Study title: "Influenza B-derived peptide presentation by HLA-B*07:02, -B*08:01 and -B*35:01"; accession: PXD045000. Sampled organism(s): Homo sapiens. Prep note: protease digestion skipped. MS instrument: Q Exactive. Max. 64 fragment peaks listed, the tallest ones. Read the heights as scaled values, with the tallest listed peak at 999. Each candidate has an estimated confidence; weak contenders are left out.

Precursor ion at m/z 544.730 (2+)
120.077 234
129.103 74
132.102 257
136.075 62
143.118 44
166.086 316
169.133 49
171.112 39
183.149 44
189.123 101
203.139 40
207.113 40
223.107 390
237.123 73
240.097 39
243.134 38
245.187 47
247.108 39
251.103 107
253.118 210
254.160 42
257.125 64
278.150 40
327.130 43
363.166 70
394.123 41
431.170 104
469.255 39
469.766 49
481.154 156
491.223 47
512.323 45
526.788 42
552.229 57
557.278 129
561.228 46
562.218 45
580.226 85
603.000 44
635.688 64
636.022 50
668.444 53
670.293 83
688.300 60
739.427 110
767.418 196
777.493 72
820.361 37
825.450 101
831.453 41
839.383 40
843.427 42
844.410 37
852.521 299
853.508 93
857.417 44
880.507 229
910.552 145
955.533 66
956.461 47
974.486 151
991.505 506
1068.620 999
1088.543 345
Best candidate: SYDDVQQSF (confidence 99%)
Theoretical neutral mass: 1087.4458 Da | Share of listed intensity explained: 22% | Protein: Mannosyl-oligosaccharide 1,2-alpha-mannosidase IA (MAN1A1, P33908) | Location: 597-605 | Neutral mass: 1087.445 Da
Peak labels:
| m/z | ion |
|---|---|
| 136.075 | imm Y |
| 166.086 | y(1) |
| 223.107 | a(2) |
| 251.103 | b(2) |
| 253.118 | y(2) |
| 363.166 | y(3)-H2O |
| 394.123 | internal YDD |
| 481.154 | b(4) |
| 491.223 | y(4)-H2O |
| 552.229 | a(5) |
| 562.218 | b(5)-H2O |
| 580.226 | b(5) |